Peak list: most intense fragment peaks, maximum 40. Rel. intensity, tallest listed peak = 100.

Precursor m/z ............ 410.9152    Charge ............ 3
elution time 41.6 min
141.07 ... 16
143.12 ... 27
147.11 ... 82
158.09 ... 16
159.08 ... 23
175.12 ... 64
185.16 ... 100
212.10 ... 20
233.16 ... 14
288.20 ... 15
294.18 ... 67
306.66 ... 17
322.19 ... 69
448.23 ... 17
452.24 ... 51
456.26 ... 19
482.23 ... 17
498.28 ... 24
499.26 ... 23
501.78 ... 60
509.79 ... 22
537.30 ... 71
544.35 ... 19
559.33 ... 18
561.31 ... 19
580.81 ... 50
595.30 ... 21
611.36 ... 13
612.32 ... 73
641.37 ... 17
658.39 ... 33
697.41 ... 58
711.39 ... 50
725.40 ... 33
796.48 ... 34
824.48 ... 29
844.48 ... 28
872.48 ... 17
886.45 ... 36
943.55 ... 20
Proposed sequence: LVQRNVNIFK
Confidence: 99%
Mods: none; Molecular formula: C56H95N17O14; Calculated monoisotopic mass: 1229.7244 Da; Precursor mass error: -0.5 ppm; Cleavages seen: 6 of 9; Neutral mass: 1229.724 Da; Stretches of unproven order: Q3-N5, V6-N7
What each peak is:
147.11,y1
185.16,a2
294.18,y2
498.28,int VQRN
509.79,y8^2
559.33,y9^2
611.36,b5
796.48,a7
824.48,b7

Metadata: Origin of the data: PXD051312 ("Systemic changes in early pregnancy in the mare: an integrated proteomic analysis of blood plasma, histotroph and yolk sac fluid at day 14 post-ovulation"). Sample: Equus caballus. The sample was digested using trypsin. Precursor fragmentation: HCD.